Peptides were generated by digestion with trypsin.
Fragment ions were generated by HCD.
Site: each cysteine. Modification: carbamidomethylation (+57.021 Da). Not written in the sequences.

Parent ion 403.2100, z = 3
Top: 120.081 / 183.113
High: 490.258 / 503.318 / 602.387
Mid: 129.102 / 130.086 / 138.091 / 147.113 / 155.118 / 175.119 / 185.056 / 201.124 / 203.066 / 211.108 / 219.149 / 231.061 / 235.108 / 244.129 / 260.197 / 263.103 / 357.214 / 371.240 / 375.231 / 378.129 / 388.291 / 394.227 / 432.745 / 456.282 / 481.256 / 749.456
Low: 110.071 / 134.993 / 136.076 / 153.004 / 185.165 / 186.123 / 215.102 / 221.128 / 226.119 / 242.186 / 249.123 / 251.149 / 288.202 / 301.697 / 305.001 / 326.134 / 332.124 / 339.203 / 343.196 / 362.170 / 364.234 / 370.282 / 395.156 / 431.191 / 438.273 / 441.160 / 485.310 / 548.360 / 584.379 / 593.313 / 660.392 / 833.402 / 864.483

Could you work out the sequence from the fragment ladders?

The 3+ precursor ion, m/z 403.2100, has neutral mass 1206.608 Da.

The y series goes from the C-terminus, and its starting value is water plus a proton (19.018):
y1 147.113: +128.095 = K
y2 260.197: +113.084 = L/I
y3 388.291: +128.094 = K
y4 503.318: +115.027 = D
y5 602.387: +99.069 = V
y6 749.456: +147.069 = F
y7 864.483: +115.027 = maybe D
Step from the last y ion to MH+: 343.13 = a gap, left open

Result: <343.13><115.027>FVDKLK, incomplete where a mass is shown. Read L as L or I.

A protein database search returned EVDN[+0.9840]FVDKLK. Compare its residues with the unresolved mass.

- EVD: calculated 343.138, observed 343.13
- N[+0.9840]: calculated 115.027, observed 115.027
Peptide mass: 1206.613 Da (calculated).

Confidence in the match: firm, 99%
Marked peaks:
F immonium 120.081
y1-H2O+ 129.102
y1-NH3+ 130.086
y1+ 147.113
a2+ 201.124
int(DN[+0.9840]-CO) 203.066
b2-H2O+ 211.108
int(VD) 215.102
int(DN[+0.9840]) 231.061
int(N[+0.9840]F-CO) 235.108
y2-H2O+ 242.186
int(DK) 244.129
y2+ 260.197
int(N[+0.9840]F) 263.103
y5++ 301.697
b3-H2O+ 326.134
int(VDK) 343.196
int(DKL) 357.214
int(N[+0.9840]FV) 362.170
y3-H2O+ 370.282
y6++ 375.231
int(DN[+0.9840]F) 378.129
y3+ 388.291
y7++ 432.745
b4-H2O+ 441.160
int(VDKL) 456.282
y8-H2O++ 481.256
y4-H2O+ 485.310
y8++ 490.258
y4+ 503.318
y5-H2O+ 584.379
y5+ 602.387
y6+ 749.456
y7+ 864.483